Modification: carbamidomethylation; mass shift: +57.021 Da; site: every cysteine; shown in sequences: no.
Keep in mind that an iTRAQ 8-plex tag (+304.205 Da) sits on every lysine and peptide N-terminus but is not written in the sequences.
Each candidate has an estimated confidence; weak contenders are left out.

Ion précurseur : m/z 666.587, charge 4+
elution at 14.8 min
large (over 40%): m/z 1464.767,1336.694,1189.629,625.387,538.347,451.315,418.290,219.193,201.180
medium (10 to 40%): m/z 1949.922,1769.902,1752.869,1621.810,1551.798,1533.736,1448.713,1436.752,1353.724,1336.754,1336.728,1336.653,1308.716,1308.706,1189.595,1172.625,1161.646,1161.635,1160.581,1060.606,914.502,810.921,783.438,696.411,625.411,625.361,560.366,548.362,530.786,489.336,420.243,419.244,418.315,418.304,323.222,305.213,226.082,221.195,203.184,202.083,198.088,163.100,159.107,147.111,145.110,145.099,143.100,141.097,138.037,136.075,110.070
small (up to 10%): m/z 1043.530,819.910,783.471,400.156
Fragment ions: y(1) +K (451.32) | y(2) +S (538.35) | y(3) +S (625.39) | y(4) +A (696.41) | y(5) +S (783.44) | b(1) +L (418.29) | b(6) (1060.61) | b(7) +E (1189.63) | b(8) +F (1336.69) | b(9) +Q (1464.77) | b(10) +S (1551.80) | b(11)(2+) +S (819.91) | b(12) +N (1752.87) | b(5)-NH3 (914.50) | b(7)-NH3 (1172.63) | b(11)-NH3 (1621.81) | b(11)-H2O(2+) (810.92) | b(14)-H2O (1949.92) | a(7) (1161.64) | a(8) (1308.71) | a(9) (1436.75) | int SN (202.08) | cleaved tag (305.21)
Peptide call: LVEREEEFQSSNQSASSK
Probability correct: 0.99
Runners-up: n/a
Intensity explained: 51% | Order not shown by the fragments: V2-E6

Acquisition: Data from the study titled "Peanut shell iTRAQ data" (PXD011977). The material is from Arachis hypogaea. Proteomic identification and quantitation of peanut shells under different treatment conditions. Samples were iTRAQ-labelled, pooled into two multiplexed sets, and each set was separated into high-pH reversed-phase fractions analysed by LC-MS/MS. Experimental condition: run type: fraction series; material: shell; extract: high-pH reversed-phase peptide fraction; itraq channels: mixed treatment conditions. Protease: trypsin. Acquired on TripleTOF 5600.